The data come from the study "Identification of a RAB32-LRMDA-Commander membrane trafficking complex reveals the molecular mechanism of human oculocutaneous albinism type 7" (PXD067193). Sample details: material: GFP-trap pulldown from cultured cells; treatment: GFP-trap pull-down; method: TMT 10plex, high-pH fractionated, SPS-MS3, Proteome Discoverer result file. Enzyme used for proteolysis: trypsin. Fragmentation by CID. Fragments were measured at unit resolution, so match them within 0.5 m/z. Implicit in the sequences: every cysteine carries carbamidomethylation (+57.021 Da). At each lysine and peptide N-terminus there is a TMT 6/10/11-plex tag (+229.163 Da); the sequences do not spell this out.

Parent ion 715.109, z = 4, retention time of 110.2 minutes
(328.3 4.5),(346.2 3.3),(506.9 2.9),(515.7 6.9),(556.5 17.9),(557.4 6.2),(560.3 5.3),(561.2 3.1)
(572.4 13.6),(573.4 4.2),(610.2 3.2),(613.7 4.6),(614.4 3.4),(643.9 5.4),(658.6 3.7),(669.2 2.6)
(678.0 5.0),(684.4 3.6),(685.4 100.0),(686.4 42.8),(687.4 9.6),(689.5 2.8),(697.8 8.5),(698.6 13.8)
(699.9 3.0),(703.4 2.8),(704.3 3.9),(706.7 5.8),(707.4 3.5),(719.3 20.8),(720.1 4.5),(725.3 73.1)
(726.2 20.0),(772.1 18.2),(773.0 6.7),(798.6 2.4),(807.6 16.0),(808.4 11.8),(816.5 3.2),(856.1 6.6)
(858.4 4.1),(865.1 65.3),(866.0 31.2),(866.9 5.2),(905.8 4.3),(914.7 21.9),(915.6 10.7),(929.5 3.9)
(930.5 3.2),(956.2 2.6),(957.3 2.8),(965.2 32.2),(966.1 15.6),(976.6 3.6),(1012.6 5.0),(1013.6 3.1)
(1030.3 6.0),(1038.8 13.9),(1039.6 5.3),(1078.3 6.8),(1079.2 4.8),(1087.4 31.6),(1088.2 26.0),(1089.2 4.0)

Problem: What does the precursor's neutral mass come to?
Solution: 2856.407 Da, the result of (m/z minus 1.00728) times 4.

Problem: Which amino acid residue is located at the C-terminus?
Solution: R, that is, arginine.

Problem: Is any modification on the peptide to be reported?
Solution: None to report.

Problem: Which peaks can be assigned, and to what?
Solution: b(4) (572.4), b(4) isotope (573.4), b(5) (685.4), b(5) isotope (686.4), y(5) (703.4), y(18)+++ (725.3), y(12)++ (772.1), y(13)++ or b(14)-H2O++ (807.6), y(14)++ (865.1), y(15)++ (914.7), b(7) (929.5), y(16)++ (965.2), y(7) (976.6), y(17)++ (1038.8), y(18)++ (1087.4)

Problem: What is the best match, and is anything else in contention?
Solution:
1. GLDGIPFTVDATSQIHCIEDFHR - 0.99

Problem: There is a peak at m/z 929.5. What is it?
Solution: The peak at m/z 929.5 is the ion b(7), which here means the first 7 residues (GLDGIPF), charge 1+.

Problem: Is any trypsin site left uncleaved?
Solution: No.

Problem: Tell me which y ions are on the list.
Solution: y5, y7, y12, y14, y15, y16, y17 and y18.

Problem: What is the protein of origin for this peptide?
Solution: Thyroid receptor-interacting protein 6 (TRIP6, Q15654), residues 371 to 393.